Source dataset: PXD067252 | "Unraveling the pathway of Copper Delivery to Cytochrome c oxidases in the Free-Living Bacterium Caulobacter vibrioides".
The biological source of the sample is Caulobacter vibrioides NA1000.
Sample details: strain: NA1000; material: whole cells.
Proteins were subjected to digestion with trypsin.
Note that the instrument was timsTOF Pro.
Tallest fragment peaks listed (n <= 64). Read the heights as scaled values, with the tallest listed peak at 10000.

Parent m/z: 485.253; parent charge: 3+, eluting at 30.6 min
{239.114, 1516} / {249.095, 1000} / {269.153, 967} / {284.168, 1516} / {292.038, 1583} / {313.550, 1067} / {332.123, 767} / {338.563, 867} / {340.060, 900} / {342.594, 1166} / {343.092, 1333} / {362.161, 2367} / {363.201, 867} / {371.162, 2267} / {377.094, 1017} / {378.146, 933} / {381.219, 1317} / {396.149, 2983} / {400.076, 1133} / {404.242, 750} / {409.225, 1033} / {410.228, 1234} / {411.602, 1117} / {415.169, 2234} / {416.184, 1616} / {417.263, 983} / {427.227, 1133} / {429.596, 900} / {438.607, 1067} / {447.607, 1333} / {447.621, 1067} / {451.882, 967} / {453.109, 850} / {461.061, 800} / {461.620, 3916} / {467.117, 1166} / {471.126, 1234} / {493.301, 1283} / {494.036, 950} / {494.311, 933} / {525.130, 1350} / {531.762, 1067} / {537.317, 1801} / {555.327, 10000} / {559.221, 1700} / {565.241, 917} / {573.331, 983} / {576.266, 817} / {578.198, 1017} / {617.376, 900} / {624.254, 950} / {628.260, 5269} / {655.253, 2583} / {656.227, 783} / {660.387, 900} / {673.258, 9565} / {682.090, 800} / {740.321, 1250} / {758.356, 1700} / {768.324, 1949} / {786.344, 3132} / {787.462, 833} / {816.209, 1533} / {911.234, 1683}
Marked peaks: 555.327 [y5], 673.258 [b5], 786.344 [b6], 396.149 [b3], 655.253 [b5-H2O], 768.324 [b6-H2O], 537.317 [y5-H2O], 559.221 [b4], 284.168 [y2], 378.146 [b3-H2O], 656.227 [b5-NH3]
Candidate: EEHYNLISALHK
Estimated confidence: 0.99
Mods: none
Molecular formula: C65H100N18O20
Theoretical neutral mass: 1452.7361 Da
Explained intensity: 35%
Cleavages seen: 6 of 11
Protein's organism: Caulobacter vibrioides
Precursor neutral mass: 1452.737 Da